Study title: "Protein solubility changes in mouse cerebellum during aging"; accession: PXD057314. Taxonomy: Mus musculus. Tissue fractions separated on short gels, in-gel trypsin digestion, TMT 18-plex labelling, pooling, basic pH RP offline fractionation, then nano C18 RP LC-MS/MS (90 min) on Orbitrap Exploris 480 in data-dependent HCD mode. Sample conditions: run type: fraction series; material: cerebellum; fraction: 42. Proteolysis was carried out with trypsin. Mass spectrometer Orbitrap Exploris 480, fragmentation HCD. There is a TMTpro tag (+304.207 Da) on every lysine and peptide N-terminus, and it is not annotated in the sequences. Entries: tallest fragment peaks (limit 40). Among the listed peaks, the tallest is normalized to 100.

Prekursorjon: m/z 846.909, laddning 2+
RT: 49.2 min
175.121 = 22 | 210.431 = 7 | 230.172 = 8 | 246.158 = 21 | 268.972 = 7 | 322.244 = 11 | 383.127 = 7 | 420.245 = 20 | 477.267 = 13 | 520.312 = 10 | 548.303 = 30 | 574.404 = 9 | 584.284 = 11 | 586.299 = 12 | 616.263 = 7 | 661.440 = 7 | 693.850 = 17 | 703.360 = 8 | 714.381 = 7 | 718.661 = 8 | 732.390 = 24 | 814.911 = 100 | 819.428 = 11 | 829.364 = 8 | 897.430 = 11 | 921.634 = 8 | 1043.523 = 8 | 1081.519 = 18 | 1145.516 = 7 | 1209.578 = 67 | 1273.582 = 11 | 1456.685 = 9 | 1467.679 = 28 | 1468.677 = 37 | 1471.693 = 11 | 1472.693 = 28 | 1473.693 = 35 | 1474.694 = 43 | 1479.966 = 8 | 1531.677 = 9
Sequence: DGAPSPM(ox)MPNEAR (possible); alternatively DGAPSPMM(ox)PNEAR (possible)
The peaks do not settle the modification site.
Protein's organism: Mus musculus | Neutral mass: 1691.803 Da
Assignments (first sequence):
175.121 → y1
246.158 → y2
586.299 → y5
1145.516 → y10
1273.582 → y12
420.245 → b1
477.267 → b2
548.303 → b3
732.390 → b5
897.430 → y8-CH4SO
1081.519 → y10-CH4SO
1209.578 → y12-CH4SO
714.381 → b5-H2O
1043.523 → b8-CH4SO
520.312 → a3
814.911 → prec-CH4SO^2